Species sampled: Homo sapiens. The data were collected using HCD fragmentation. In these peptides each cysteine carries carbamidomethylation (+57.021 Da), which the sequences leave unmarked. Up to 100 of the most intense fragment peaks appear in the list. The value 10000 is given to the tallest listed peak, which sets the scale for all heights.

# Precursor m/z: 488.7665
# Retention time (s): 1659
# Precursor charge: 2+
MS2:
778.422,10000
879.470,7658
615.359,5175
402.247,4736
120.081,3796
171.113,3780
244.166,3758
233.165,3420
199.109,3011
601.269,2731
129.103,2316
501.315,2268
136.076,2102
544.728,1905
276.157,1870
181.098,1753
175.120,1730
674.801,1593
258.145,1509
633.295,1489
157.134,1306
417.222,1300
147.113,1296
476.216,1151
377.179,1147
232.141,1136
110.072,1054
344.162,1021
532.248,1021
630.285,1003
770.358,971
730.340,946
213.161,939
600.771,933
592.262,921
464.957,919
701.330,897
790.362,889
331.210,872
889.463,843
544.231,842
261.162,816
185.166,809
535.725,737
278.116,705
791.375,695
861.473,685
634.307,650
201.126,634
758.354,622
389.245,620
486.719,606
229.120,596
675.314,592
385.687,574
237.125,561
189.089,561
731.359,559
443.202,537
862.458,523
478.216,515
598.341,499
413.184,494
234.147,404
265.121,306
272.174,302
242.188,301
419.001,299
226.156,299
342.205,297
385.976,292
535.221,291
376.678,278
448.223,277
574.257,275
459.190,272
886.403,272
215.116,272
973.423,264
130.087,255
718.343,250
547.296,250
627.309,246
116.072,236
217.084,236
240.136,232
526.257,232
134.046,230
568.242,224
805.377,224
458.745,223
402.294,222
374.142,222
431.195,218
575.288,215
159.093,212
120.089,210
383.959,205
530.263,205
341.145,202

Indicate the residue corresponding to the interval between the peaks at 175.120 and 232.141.
Between the peaks lies a gap of 57.021, matching glycine (G), for which the residue mass is 57.021.

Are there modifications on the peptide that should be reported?
No reportable modification.

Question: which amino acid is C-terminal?
The residue is arginine (R).

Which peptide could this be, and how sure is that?
PTYNVAVGR [0.99]

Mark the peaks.
136.076 Imm-Y
171.113 a(2)
175.120 y(1)
181.098 b(2)-H2O
199.109 b(2)
215.116 y(2)-NH3
232.141 y(2)
237.125 int(TY-CO)
265.121 int(TY)
278.116 int(YN)
331.210 y(3)
344.162 b(3)-H2O
402.247 y(4)
448.223 a(4)
459.190 b(4)-NH3
476.216 b(4)
501.315 y(5)
575.288 b(5)
615.359 y(6)
778.422 y(7)
879.470 y(8)

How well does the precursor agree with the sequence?
Theory gives m/z 488.7642; the error is then +4.8 ppm.

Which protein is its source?
Profilin-2 (PFN2, P35080), residues 97 to 105.

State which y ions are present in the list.
y1, y2, y3, y4, y5, y6, y7 and y8.